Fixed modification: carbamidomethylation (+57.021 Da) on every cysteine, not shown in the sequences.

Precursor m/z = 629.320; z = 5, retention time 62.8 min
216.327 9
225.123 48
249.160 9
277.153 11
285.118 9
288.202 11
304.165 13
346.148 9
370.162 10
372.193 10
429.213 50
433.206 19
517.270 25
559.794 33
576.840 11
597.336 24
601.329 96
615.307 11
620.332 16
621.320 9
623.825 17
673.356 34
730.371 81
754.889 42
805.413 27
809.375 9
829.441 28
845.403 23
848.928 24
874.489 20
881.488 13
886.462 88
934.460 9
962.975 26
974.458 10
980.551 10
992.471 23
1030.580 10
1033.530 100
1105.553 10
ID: EPYSGPTLFLLGGNSTYVQPSHHSEIRR [90%]
Calculated monoisotopic mass: 3141.5632 Da; Intensity explained: 28%; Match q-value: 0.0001; Protein: sn-1-specific diacylglycerol lipase ABHD11 (Abhd11, Q8K4F5); Protein's organism: Mus musculus
Ions assigned:
y9++ 559.794
y10-NH3++ 615.307
y10++ 623.825
y11++ 673.356
y12++ 754.889
y13++ 805.413
b8 845.403
y14++ 848.928
y16++ 934.460
y17++ 962.975
b9-H2O 974.458
b9 992.471
b10 1105.553

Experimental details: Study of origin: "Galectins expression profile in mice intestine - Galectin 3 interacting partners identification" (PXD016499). The material is from Mus musculus. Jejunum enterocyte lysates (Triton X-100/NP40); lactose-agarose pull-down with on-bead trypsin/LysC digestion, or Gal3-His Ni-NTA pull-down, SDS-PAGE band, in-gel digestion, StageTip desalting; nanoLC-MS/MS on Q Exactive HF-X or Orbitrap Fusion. Experimental condition: strain: C57BL/6; material: jejunum enterocytes. Digestion: trypsin. Acquired with HCD fragmentation.